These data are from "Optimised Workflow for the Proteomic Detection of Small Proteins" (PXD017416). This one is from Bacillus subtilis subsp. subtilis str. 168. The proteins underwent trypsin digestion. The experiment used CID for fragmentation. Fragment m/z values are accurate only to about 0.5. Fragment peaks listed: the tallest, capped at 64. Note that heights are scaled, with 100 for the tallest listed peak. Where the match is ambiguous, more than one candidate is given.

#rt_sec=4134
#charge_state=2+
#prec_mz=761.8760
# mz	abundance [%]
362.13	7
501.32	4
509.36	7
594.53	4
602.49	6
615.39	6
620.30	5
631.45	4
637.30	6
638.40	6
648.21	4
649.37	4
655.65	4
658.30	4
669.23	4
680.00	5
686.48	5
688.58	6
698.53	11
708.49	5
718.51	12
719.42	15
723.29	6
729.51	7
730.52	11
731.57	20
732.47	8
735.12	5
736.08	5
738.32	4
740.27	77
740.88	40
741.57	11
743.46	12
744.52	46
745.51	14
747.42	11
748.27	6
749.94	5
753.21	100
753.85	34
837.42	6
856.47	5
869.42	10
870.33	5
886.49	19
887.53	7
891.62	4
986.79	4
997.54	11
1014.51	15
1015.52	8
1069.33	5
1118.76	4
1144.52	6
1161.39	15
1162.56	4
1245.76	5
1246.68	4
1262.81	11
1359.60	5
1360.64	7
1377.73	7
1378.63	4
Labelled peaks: 362.13 [y3] | 501.32 [b4] | 509.36 [y4] | 615.39 [b5] | 620.30 [y5-NH3] | 637.30 [y5] | 686.48 [b6] | 753.21 [parent-H2O 2+] | 753.85 [parent-NH3 2+] | 837.42 [y7] | 869.42 [b8-NH3] | 870.33 [b8-NH3 isotope] | 886.49 [b8] | 887.53 [b8 isotope] | 997.54 [b9-NH3] | 1014.51 [b9] | 1015.52 [b9 isotope] | 1144.52 [b10-NH3] | 1262.81 [b11] | 1359.60 [b12-NH3]
Top candidate: (carb)-RMGLNAAEQFTNK
Confidence in the match: uncertain, 50%
Precursor neutral mass: 1521.737 Da